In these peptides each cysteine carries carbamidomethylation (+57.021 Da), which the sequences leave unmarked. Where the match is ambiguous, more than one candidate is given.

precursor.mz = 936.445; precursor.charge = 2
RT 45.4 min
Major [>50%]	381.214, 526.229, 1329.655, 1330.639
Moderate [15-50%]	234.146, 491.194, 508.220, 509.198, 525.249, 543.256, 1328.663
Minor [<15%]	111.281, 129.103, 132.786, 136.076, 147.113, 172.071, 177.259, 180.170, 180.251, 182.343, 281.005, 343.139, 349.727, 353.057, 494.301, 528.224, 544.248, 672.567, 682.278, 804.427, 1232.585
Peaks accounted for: 1329.655 (y11), 526.229 (b6-NH3), 381.214 (y3), 543.256 (b6), 234.146 (y2), 525.249 (b6-H2O), 494.301 (y4), 1232.585 (y10), 343.139 (int NGGN), 804.427 (y6), 129.103 (y1-H2O), 147.113 (y1), 172.071 (int NG), 136.076 (immonium Y)
Ranked matches:
* VTNGGNPPTDDYFIFSK (confidence 90%)
Molecular formula: C85H122N20O28
Share of listed intensity explained: 60%
Bond coverage: 7 of 16
From protein: Chondroitin sulfate synthase 3 (CHSY3, Q70JA7)
Observed mass: 1870.875 Da

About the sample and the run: Sample origin: Homo sapiens. Protein digestion was performed with trypsin. Fragmentation by HCD.